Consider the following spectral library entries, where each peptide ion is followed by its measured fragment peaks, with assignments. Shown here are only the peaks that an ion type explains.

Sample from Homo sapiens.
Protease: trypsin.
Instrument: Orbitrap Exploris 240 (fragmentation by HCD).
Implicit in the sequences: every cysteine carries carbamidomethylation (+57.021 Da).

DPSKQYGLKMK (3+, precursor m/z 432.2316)
101.071	5	imm Q
104.053	4	imm M
129.102	100	y(1)-H2O
130.086	11	y(1)-NH3
136.076	21	imm Y
147.113	21	y(1)
185.092	17	a(2)
195.076	6	b(2)-H2O
213.087	4	b(2)
278.153	11	y(2)
326.181	3	int(SKQ-H2O)
344.195	4	int(SKQ)
393.890	26	y(10)^3+
406.249	7	y(3)
426.233	5	p-H2O^3+
428.217	3	b(4)
430.246	5	int(GLKM)
498.287	5	y(8)^2+
519.329	3	y(4)
538.267	4	b(5)-H2O
541.804	21	y(9)^2+
556.277	3	b(5)
576.353	12	y(5)
590.326	7	y(10)^2+
739.418	9	y(6)
850.446	7	y(7)-NH3
867.468	6	y(7)
Certainty: 0.99

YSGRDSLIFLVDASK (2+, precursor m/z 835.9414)
120.081	49	imm F
129.102	100	y(1)-H2O
130.086	16	y(1)-NH3
136.075	32	imm Y
147.113	21	y(1)
159.076	6	int(AS)
173.128	7	int(SL-CO)
183.112	5	int(SL-H2O)
187.071	6	int(DA)
201.123	10	int(SL)
216.133	8	y(2)-H2O
234.144	25	y(2)
261.158	7	int(IF)
305.181	20	y(3)
420.208	20	y(4)
519.275	10	y(5)
520.264	7	b(9)^2+
632.363	5	y(6)
826.939	7	p-H2O^2+
827.438	8	p-H2O^2+ 13C
864.457	7	a(8)
892.449	20	b(8)
1039.519	21	b(9)
1152.604	13	b(10)
1251.669	8	b(11)
1366.703	14	b(12)
1437.720	5	b(13)
Certainty: 0.99